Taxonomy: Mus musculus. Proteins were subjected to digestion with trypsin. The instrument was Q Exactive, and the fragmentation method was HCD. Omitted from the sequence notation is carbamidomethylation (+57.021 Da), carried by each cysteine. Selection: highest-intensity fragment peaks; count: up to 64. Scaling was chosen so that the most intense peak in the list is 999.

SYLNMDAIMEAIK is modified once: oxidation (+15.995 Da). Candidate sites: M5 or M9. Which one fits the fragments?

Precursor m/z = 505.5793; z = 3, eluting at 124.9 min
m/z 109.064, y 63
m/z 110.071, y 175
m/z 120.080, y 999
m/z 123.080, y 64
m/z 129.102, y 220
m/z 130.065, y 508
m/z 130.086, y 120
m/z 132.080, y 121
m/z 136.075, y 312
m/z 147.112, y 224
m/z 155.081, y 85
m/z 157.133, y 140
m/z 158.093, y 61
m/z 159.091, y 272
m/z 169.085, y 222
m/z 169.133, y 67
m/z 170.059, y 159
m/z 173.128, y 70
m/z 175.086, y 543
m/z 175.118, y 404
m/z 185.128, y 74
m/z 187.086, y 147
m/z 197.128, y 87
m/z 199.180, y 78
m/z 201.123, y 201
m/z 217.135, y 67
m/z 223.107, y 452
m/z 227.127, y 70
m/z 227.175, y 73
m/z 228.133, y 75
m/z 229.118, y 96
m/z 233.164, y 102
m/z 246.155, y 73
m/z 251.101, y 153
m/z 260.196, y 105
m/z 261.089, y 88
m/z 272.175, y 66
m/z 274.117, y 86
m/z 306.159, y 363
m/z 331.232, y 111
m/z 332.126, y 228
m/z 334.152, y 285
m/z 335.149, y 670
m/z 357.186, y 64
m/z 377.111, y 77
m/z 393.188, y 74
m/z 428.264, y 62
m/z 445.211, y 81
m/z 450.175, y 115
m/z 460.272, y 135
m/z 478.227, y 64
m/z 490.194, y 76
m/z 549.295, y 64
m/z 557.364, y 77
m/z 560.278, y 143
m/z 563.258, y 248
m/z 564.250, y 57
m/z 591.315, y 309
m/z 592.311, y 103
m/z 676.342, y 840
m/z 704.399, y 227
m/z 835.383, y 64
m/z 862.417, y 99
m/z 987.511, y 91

It is on M5, making the peptide SYLNM[+15.9949]DAIMEAIK. Putting the modification on M5 matches y5 at 591.315 and y6 at 704.399; putting it on M9 does not.

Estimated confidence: very high
Fragment matches:
147.112 → y1
260.196 → y2
331.232 → y3
460.272 → y4
591.315 → y5
704.399 → y6
251.101 → b2
478.227 → b4
129.102 → y1-H2O
130.086 → y1-NH3
223.107 → a2
136.075 → imm Y
Probable second peptide in the scan: FWLIDCR (2+, m/z 505.25): y1 175.118, b2 334.152, y2 335.149, y3 450.175, y4 563.258, y5 676.342, y6 862.417